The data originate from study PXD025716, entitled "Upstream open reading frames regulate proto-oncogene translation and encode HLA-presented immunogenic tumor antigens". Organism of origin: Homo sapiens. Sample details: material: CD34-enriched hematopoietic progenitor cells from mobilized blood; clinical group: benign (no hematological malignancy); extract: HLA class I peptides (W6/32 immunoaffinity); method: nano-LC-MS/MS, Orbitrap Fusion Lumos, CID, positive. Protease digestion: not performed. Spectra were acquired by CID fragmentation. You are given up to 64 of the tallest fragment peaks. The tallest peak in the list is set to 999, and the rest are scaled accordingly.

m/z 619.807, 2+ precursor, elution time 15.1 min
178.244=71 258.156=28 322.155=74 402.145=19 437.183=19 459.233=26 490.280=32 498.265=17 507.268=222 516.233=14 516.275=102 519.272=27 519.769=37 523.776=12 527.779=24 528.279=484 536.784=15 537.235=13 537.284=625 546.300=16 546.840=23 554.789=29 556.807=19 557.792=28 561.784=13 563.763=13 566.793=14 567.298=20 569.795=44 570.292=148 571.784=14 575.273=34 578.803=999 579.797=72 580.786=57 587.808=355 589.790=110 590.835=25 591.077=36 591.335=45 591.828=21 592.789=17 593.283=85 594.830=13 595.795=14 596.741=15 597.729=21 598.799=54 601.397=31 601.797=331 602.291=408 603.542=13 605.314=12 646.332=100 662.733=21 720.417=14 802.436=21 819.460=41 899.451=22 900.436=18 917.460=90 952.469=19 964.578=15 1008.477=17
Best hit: GRFGVERDRM(+15.99)
Confidence: 90%
Modifications: oxidation on M10
Calculated mass: 1237.5986 Da
Bond coverage: 4 of 9
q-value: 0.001
Source protein: Hematopoietic lineage cell-specific protein (HCLS1, P14317)
Protein's organism: Homo sapiens
Residues whose order the peaks leave open: G1-E6
Fragment assignments:
258.156  y2-CH4SO
322.155  y2
437.183  y3
459.233  b8(2+)
528.279  b9-H2O(2+)
537.284  b9(2+)
575.273  y4-H2O
587.808  parent-CH4SO(2+)
593.283  y4
646.332  b6
802.436  b7
899.451  b8-H2O
900.436  b8-NH3
917.460  b8